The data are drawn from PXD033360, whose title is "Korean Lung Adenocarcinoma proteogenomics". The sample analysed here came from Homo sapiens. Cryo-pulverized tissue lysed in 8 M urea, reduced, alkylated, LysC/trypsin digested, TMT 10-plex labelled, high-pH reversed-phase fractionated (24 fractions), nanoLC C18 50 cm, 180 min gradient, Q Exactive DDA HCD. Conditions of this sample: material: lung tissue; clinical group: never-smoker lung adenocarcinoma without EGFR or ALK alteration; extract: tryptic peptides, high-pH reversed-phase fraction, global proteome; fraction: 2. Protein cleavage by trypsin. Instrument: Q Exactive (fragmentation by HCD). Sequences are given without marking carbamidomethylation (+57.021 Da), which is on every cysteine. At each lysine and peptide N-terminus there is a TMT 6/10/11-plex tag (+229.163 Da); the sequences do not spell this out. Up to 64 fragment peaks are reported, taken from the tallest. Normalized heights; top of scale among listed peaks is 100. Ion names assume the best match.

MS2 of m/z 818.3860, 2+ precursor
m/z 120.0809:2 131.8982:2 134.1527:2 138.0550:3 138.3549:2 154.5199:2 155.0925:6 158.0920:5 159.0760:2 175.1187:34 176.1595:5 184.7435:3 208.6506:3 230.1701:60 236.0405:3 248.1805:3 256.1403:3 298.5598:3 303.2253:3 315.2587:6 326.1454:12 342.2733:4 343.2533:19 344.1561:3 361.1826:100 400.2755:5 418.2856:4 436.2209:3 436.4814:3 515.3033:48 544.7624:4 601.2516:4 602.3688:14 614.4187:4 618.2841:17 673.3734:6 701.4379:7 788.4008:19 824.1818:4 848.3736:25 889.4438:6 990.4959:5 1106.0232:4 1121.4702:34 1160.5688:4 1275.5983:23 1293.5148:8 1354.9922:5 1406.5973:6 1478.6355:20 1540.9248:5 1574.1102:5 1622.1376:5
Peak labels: y3 at 361.1826; intact tag at 230.1701; b3 at 515.3033; y11 at 1121.4702; y1 at 175.1187; y8 at 848.3736; b11 at 1275.5983; b1 at 343.2533; b6 at 788.4008; y6 at 618.2841; y13 at 1293.5148; b5 at 673.3734; a1 at 315.2587; b7 at 889.4438; b2 at 400.2755; y1-NH3 at 158.0920; b10 at 1160.5688; y6-NH3 at 601.2516; y3-NH3 at 344.1561; internal AS at 159.0760
Best match: LGDASDTEAADGER, 99%
Modified residues: only the fixed ones; Calculated monoisotopic mass: 1634.7587 Da; Explained intensity: 73%; Bonds covered: 10 of 13; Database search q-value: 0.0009